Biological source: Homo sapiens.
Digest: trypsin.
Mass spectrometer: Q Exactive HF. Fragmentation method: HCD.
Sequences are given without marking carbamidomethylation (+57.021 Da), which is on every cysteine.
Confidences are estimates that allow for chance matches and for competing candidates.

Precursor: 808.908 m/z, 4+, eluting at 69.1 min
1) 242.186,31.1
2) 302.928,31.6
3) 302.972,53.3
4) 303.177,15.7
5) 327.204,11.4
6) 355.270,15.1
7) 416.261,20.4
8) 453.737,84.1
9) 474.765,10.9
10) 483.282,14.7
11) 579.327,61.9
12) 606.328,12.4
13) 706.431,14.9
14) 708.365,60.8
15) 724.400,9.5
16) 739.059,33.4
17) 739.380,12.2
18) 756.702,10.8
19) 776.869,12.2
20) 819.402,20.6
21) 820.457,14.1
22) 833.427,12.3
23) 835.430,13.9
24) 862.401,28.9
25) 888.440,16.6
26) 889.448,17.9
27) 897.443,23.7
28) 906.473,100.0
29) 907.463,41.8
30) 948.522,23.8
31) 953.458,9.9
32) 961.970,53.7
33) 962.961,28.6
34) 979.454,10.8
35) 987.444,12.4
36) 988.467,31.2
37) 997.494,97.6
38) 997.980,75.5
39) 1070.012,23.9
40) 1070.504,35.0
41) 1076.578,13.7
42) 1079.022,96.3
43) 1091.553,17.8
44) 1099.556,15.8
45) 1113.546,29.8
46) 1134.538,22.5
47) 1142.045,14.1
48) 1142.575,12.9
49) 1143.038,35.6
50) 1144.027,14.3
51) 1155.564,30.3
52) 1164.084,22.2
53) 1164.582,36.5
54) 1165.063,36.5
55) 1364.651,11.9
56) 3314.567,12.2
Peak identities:
303.177 y2
416.261 y3
579.327 y4
708.365 y5
906.473 y7
453.737 y7^2
776.869 y12^2
833.427 y13^2
897.443 y14^2
961.970 y15^2
997.494 y16^2
1079.022 y17^2
1143.038 y18^2
242.186 b2
355.270 b3
706.431 b6
820.457 b7
948.522 b8
474.765 b8^2
1076.578 b9
1113.546 b18^2
1164.084 b19^2
888.440 y7-H2O
889.448 y7-NH3
953.458 y15-NH3^2
988.467 y16-H2O^2
1070.012 y17-H2O^2
1070.504 y17-NH3^2
1134.538 y18-NH3^2
1155.564 b19-NH3^2
1164.582 b19^2 M+1
Best match: LKIGFFNQQYAEQLRMEETPTEYLQR
Reliability: 0.99
Modifications: none
Share of listed intensity explained: 66%
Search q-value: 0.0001
Protein: ATP-binding cassette sub-family F member 1 (ABCF1, Q8NE71)
Protein positions: 688-713
Organism: Homo sapiens
Measured neutral mass: 3231.603 Da